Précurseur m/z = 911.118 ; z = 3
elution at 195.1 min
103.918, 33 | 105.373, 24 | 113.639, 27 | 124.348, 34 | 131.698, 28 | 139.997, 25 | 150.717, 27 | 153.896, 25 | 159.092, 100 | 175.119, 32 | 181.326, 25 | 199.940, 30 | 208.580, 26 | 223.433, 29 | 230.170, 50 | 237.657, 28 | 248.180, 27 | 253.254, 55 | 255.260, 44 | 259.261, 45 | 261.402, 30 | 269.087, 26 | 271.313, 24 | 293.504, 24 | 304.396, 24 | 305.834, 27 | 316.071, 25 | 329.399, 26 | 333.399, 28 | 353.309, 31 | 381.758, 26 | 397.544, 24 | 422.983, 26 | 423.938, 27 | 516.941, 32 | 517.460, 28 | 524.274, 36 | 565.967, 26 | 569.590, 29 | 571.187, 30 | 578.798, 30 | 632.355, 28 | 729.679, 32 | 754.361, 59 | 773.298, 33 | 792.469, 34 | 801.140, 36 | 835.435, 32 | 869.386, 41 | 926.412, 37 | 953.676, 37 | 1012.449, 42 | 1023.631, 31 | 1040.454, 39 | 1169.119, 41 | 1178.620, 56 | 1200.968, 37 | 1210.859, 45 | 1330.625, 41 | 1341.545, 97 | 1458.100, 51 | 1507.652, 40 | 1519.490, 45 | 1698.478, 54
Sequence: [+229.1629]-MYTEDGNWDLVGNNTPIFFIR
Estimated probability: 90%
Elemental formula: C122[13C]4H184N29[15N]O36S
Matched intensity: 25%
Backbone bonds with an ion: 9 of 20
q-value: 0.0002
Observed mass: 2730.332 Da
Labelled peaks: y1 (175.119), y6 (792.469), y10 (1178.620), b2 (524.274), b4 (754.361), b5 (869.386), b6 (926.412), b7 (1040.454), b9 (1341.545), imm W (159.092), whole tag (230.170)

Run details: The sample comes from Mytilus galloprovincialis. Sample conditions: material: oocytes; multiplexed conditions: seawater control, DMSO 1.5 M, ethylene glycol 1.5 M, each cryoprotectant with flash freezing or monitored slow freezing; fraction: 6. The proteins were cleaved with trypsin. The mass spectrometer was LTQ Orbitrap Elite.